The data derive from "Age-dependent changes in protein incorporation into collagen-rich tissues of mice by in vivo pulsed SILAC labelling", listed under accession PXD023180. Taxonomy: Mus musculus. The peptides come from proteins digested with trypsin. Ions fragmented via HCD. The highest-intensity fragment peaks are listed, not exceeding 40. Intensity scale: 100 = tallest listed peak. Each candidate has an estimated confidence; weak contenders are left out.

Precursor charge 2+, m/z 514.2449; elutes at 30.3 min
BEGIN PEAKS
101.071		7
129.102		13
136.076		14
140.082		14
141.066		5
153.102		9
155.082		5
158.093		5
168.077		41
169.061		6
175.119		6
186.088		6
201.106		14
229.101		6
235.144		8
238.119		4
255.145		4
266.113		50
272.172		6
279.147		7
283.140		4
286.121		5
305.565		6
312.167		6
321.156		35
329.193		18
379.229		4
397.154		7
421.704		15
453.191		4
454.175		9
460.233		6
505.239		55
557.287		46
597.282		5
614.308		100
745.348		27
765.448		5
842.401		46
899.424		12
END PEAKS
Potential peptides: {"QGPMGPMGPR": "firm, 99%"}
Chemical formula: C42H70N14O12S2
Calculated mass: 1026.4739 Da
Precursor mass error: +1.3 ppm
From protein: Collagen alpha-1(II) chain (Col2a1, P28481)
Specificity: one end was not made by the enzyme
Residues the ladder does not order: none
Matched peaks: y1 = 175.119 | y2 = 272.172 | y3 = 329.193 | y4 = 460.233 | y5 = 557.287 | y5^2+ = 279.147 | y6 = 614.308 | y7 = 745.348 | y8 = 842.401 | y8^2+ = 421.704 | y9 = 899.424 | b2 = 186.088 | b3 = 283.140 | y3-17 = 312.167 | y6-17 = 597.282 | b2-18 = 168.077 | b2-17 = 169.061 | b3-17 = 266.113 | b4-17 = 397.154 | b5-18 = 453.191 | b5-17 = 454.175 | a1 = 101.071 | a2 = 158.093 | a3 = 255.145 | prec-18^2+ = 505.239 | internal-GP = 155.082 | internal-PM-28 = 201.106 | internal-PM = 229.101 | internal-GPM = 286.121